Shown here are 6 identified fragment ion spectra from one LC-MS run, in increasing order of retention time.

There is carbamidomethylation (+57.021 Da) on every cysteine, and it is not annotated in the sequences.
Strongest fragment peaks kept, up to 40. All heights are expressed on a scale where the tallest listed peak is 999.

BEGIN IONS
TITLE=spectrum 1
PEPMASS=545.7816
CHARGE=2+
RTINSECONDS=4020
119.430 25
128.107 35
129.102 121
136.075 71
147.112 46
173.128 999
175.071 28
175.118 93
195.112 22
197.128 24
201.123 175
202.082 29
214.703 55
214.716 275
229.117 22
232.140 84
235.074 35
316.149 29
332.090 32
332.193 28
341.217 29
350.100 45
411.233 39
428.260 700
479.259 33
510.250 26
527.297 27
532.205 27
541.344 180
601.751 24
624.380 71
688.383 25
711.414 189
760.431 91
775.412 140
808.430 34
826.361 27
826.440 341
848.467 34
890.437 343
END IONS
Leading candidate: SIDSM[Oxidation]IPVGR (99%)
Peak annotations:
- 175.118: y1
- 232.140: y2
- 428.260: y4
- 541.344: y5
- 688.383: y6
- 775.412: y7
- 890.437: y8
- 201.123: b2
- 316.149: b3
- 411.233: y4-NH3
- 624.380: y6-CH4SO
- 711.414: y7-CH4SO
- 826.440: y8-CH4SO
- 532.205: b5-H2O
- 173.128: a2
- 197.128: int. PV
- 229.117: int. ID
- 235.074: int. SM[Oxidation]
- 332.090: int. DSM[Oxidation]-H2O
- 350.100: int. DSM[Oxidation]

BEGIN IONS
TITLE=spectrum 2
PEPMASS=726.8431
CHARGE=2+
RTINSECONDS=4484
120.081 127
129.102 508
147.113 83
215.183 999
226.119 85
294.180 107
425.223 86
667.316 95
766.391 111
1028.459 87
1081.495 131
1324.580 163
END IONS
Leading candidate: KNEAEDVQNMFK (99%)
Peak annotations:
- 147.113: y1
- 294.180: y2
- 425.223: y3
- 667.316: y5
- 766.391: y6
- 1081.495: y9
- 1324.580: y11
- 1028.459: b9
- 129.102: y1-H2O
- 226.119: b2-NH3
- 120.081: F immonium

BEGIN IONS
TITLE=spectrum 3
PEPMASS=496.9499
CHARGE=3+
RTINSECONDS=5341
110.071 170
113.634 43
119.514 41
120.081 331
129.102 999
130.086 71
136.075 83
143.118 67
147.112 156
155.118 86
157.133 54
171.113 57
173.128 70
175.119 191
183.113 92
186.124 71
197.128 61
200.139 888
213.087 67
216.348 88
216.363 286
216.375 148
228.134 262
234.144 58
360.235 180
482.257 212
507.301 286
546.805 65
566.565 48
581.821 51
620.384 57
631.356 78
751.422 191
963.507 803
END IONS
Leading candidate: NLVAKPDMLFGKR (99%)
Peak annotations:
- 175.119: y1
- 360.235: y3
- 507.301: y4
- 620.384: y5
- 751.422: y6
- 963.507: y8
- 482.257: y8++
- 581.821: y10++
- 631.356: y11++
- 228.134: b2
- 200.139: a2
- 143.118: int. VA-CO
- 171.113: int. VA
- 186.124: int. GK
- 213.087: int. PD
- 120.081: F immonium

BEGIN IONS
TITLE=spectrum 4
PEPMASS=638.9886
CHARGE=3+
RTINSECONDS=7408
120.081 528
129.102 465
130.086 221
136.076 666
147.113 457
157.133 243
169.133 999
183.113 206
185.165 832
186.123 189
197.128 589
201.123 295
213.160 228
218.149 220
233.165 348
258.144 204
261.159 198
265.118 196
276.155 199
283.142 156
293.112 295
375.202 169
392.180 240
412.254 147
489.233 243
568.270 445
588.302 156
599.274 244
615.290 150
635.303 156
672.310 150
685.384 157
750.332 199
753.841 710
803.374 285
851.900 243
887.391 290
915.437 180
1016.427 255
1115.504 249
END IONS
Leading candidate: LVPVYEVVEHDEMVEK (99%)
Peak annotations:
- 147.113: y1
- 276.155: y2
- 635.303: y5
- 750.332: y6
- 887.391: y7
- 1016.427: y8
- 1115.504: y9
- 672.310: y11++
- 753.841: y12++
- 803.374: y13++
- 851.900: y14++
- 568.270: y14+++
- 213.160: b2
- 129.102: y1-H2O
- 130.086: y1-NH3
- 258.144: y2-H2O
- 489.233: y4-NH3
- 599.274: y10-NH3++
- 185.165: a2
- 169.133: int. VP-CO
- 197.128: int. VP
- 265.118: int. YE-CO
- 293.112: int. YE
- 392.180: int. VYE
- 588.302: int. PVYEV
- 136.076: Y immonium

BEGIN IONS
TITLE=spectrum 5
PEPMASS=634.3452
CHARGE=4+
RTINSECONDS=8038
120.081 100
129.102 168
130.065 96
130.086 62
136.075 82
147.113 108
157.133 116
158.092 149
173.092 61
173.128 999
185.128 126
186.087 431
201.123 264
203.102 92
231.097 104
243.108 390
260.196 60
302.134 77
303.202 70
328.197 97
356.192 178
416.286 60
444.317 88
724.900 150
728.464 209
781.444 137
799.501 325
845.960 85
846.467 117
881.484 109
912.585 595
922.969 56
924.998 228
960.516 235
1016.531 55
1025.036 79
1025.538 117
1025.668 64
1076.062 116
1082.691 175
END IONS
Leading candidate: SILATEASAELFDEEKLKDLALK (99%)
Peak annotations:
- 147.113: y1
- 260.196: y2
- 444.317: y4
- 724.900: y12++
- 781.444: y13++
- 845.960: y14++
- 881.484: y15++
- 924.998: y16++
- 960.516: y17++
- 1025.036: y18++
- 201.123: b2
- 129.102: y1-H2O
- 130.086: y1-NH3
- 1016.531: y18-NH3++
- 173.128: a2
- 157.133: int. LA-CO
- 173.092: int. AT
- 185.128: int. LA
- 203.102: int. TE-CO
- 231.097: int. TE
- 302.134: int. ATE
- 120.081: F immonium
- 846.467: y14++ isotope
- 1025.538: y18++ isotope

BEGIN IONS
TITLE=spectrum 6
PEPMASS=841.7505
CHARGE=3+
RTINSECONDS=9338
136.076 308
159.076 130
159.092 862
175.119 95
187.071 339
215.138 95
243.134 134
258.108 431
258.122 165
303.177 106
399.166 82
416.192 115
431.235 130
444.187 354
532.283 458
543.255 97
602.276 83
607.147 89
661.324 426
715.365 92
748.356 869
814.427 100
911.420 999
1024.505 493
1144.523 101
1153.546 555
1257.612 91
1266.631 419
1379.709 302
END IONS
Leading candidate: EAAWVGSTDQIVIELYSETQQR (90%)
Peak annotations:
- 175.119: y1
- 303.177: y2
- 431.235: y3
- 532.283: y4
- 661.324: y5
- 748.356: y6
- 911.420: y7
- 1024.505: y8
- 1153.546: y9
- 1266.631: y10
- 1257.612: b12
- 215.138: int. IE-CO
- 243.134: int. IE
- 258.122: int. AW
- 136.076: Y immonium
- 159.092: W immonium

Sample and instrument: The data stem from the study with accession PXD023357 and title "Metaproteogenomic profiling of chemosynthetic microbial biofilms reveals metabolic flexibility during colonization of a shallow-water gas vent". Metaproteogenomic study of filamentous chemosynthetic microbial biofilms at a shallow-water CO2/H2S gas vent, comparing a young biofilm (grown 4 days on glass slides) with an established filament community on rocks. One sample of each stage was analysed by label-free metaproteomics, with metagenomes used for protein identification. The sample: organism: microbial mat metagenome (Epsilon- and Gammaproteobacteria); material: filamentous microbial biofilm; setting: shallow-water marine gas vent, about 3 m depth; extract: total protein, Laemmli buffer and urea, in-gel trypsin digest; method: label-free nanoLC-MS/MS, C18, Q Exactive HF, data-dependent acquisition. The peptides result from digestion with trypsin.